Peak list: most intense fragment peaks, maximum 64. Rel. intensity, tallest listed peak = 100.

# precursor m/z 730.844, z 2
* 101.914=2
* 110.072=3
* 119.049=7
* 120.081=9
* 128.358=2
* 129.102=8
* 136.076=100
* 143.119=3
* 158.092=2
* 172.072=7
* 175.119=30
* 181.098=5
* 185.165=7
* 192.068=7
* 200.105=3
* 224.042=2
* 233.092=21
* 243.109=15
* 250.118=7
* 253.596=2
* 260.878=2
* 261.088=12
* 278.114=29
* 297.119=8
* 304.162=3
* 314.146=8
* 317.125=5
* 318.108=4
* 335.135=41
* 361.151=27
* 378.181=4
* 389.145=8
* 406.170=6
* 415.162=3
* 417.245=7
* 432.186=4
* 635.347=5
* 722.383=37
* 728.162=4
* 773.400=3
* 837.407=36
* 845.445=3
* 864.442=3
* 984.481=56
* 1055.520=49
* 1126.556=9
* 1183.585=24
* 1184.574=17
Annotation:
120.081 → imm. F
136.076 → imm. Y
158.092 → y1-NH3
172.072 → internal-NG
175.119 → y1
200.105 → internal-GAA
243.109 → internal-NGA
250.118 → a2
261.088 → b2-NH3
278.114 → b2
304.162 → y2
314.146 → internal-NGAA
317.125 → b3-H2O
318.108 → b3-NH3
335.135 → b3
389.145 → b4-NH3
406.170 → b4
417.245 → y3
635.347 → y5
722.383 → y6
837.407 → y7
984.481 → y8
1055.520 → y9
1126.556 → y10
1183.585 → y11
Sequence: YNGAAFDSAFIER
Confidence: high, 99%
Modifications: none | Molecular formula: C66H93N17O21 | Explained intensity: 78% | Bond coverage: 10 of 12 | Taxon: Bacillus subtilis | Precursor neutral mass: 1459.673 Da

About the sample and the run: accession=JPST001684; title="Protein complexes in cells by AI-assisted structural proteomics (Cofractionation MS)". Organism(s): Bacillus subtilis subsp. subtilis str. 168. Conditions of this sample: strain: 168. For digestion, trypsin was used. Instrument of acquisition: Q Exactive.